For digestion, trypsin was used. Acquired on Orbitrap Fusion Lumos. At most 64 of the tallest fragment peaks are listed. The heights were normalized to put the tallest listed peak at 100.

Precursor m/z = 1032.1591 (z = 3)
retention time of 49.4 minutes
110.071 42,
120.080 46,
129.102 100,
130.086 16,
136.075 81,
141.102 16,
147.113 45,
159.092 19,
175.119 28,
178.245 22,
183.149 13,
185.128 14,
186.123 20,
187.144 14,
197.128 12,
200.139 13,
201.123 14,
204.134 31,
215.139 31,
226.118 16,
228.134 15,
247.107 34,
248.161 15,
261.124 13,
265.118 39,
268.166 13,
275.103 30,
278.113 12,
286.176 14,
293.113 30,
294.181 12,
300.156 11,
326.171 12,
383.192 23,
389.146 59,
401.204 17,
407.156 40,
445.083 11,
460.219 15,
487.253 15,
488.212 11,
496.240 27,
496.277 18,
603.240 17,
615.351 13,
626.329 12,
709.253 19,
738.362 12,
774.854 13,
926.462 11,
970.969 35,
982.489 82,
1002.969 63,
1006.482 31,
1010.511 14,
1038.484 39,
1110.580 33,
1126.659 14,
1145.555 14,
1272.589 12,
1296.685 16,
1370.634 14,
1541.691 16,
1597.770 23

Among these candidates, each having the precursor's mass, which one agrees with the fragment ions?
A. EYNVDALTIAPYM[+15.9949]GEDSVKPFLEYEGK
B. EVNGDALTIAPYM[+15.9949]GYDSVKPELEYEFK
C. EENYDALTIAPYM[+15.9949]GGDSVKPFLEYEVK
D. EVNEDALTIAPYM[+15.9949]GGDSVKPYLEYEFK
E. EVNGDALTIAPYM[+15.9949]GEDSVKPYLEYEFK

A.

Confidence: 99%
Marked peaks: 120.080 [F immonium], 129.102 [y1-H2O], 130.086 [y1-NH3], 136.075 [Y immonium], 147.113 [y1], 185.128 [internal AL], 186.123 [y2-H2O], 187.144 [internal LT-CO], 197.128 [internal LT-H2O], 204.134 [y2], 215.139 [internal LT], 261.124 [internal PY], 265.118 [a2], 268.166 [internal ALT-H2O], 275.103 [b2-H2O], 278.113 [internal YN], 286.176 [internal ALT], 293.113 [b2], 300.156 [internal DAL], 389.146 [b3-H2O], 401.204 [internal DALT], 407.156 [b3], 487.253 [internal PFLE], 488.212 [b4-H2O], 496.240 [y4], 603.240 [b5-H2O], 709.253 [internal PYM[+15.9949]GED], 738.362 [y6], 970.969 [y17-CH4SO++], 982.489 [y8], 1002.969 [y17++], 1006.482 [y18-CH4SO++], 1038.484 [y18++], 1110.580 [y9], 1145.555 [y20++], 1296.685 [y11], 1597.770 [y14]